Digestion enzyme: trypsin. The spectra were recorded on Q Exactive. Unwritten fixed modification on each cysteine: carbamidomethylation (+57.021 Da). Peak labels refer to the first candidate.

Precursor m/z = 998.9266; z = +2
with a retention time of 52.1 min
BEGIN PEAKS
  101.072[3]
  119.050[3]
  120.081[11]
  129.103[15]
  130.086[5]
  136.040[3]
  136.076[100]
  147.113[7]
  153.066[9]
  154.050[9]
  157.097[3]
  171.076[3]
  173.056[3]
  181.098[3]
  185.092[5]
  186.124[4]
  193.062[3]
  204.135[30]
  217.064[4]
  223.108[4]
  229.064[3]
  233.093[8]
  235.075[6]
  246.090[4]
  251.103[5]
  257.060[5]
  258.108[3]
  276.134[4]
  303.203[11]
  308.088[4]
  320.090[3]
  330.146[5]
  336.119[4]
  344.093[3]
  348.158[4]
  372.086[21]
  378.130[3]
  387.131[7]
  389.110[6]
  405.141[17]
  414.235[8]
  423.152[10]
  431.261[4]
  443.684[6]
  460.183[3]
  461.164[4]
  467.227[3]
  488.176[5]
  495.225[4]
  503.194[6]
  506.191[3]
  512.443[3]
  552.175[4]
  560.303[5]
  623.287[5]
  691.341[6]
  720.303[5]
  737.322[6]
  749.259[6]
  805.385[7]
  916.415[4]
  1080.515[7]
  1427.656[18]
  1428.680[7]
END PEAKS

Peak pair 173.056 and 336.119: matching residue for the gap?
The residue mass of tyrosine (Y) is 163.063, which matches the gap of 163.063.

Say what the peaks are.
147.11 y1 +K; 204.14 y2 +G; 303.20 y3 +V; 431.26 y4 +Q; 560.30 y5 +E; 691.34 y6 +M; 805.39 y7 +N; 467.23 y8²⁺ +Q; 1080.52 y9 +F; 1427.66 y12 +PSY; 173.06 b2 +GD; 336.12 b3 +Y; 423.15 b4 +S; 129.10 y1-H2O; 130.09 y1-NH3; 186.12 y2-H2O; 414.24 y4-NH3; 916.42 y8-NH3; 405.14 b4-H2O; 506.19 b5-CH4SO; 552.18 b5-H2O; 157.10 VG internal; 185.09 PS internal; 217.06 SM[Oxidation]-H2O internal; 223.11 YS-CO internal; 233.09 YS-H2O internal; 235.08 SM[Oxidation] internal; 246.09 NM internal; 251.10 YS internal; 258.11 EQ internal; 276.13 FQ internal; 330.15 PSY-H2O internal; 348.16 PSY internal; 495.23 PSYF internal; 503.19 QNME internal; 737.32 PSYFQN internal; 101.07 imm. Q; 120.08 imm. F; 136.08 imm. Y

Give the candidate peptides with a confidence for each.
GDYSM[Oxidation]PSYFQNMEQVGK (0.99)